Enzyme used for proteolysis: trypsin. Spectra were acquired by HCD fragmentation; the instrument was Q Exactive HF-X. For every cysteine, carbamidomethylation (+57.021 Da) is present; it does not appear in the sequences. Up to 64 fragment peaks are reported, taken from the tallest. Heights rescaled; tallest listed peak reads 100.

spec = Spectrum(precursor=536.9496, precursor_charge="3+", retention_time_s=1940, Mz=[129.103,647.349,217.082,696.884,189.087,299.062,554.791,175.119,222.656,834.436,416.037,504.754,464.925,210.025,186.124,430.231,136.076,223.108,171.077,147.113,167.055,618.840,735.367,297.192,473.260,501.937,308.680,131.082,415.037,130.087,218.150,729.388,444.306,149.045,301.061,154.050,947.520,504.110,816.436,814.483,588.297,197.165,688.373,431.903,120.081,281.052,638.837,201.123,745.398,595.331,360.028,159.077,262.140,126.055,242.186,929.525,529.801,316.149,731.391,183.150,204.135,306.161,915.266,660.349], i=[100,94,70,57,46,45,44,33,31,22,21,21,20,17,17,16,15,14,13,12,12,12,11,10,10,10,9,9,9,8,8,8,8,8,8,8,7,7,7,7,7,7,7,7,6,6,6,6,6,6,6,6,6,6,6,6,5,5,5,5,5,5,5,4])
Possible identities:
#1 SEVGKYTVEGDLRR (confidence 99%)
Precursor mass error: +0.1 ppm
Share of listed intensity explained: 49%
Bond coverage: 9 of 13
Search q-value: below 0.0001
Neutral mass: 1607.827 Da
Matched peaks: y11^2 (647.35), b2 (217.08), y12^2 (696.88), a2 (189.09), y9^2 (554.79), y1 (175.12), y3^2 (222.66), y12^3 (464.93), int. GK (186.12), Y immonium (136.08), y10^2 (618.84), y8^2 (473.26), y5^2 (308.68), y3 (444.31), y12-NH3^2 (688.37), y11^3 (431.90), y11-NH3^2 (638.84), int. TV (201.12), y6 (745.40), b3 (316.15)